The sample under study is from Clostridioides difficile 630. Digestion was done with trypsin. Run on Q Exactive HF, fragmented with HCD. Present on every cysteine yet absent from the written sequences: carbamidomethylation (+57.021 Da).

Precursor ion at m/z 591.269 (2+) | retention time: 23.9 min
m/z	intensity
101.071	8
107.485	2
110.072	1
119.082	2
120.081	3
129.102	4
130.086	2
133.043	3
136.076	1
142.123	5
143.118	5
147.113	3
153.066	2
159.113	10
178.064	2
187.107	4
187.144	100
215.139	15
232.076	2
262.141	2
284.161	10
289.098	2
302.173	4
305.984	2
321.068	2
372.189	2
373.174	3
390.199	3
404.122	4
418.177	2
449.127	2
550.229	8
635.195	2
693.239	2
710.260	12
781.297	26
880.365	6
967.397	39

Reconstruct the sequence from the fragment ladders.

The precursor appears at m/z 591.269 with charge 2+; its neutral mass is 1180.523 Da.

We read the y series from the C-terminus, starting from water plus a proton (19.018):
y1 147.113: +128.095 = K
y2 262.141: +115.028 = D
y3 390.199: +128.058 = Q
y4 550.229: +160.030 = C(+57.02)
y5 710.260: +160.031 = C(+57.02)
y6 781.297: +71.037 = A
y7 880.365: +99.068 = V
y8 967.397: +87.032 = S
Last y -> MH+ (whole peptide): 214.13 = maybe L/I + T; order not shown

The b series is read from the N-terminus and starts from a proton (1.007):
b2 215.139: +214.132 = maybe L/I + T; order not shown
b3 302.173: +87.034 = S

Reading, N- to C-terminus: [gap 214.132]SVACCQDK (unresolved stretches are given as masses).

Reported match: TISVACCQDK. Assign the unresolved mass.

214.132 Da is TI, whose residues add up to 214.132.
The peptide's calculated mass is 1180.522 Da.

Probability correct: 0.99
Matched peaks: 101.071 = Q immonium, 129.102 = y1-H2O, 130.086 = y1-NH3, 133.043 = C(cam) immonium, 147.113 = y1, 159.113 = internal SV-CO, 187.107 = internal SV, 187.144 = a2, 215.139 = b2, 232.076 = internal AC, 262.141 = y2, 284.161 = b3-H2O, 289.098 = internal CQ, 302.173 = b3, 321.068 = internal CC, 372.189 = y3-H2O, 373.174 = y3-NH3, 390.199 = y3, 404.122 = internal CQD, 418.177 = internal SVAC, 449.127 = internal CCQ, 550.229 = y4, 693.239 = y5-NH3, 710.260 = y5, 781.297 = y6, 880.365 = y7, 967.397 = y8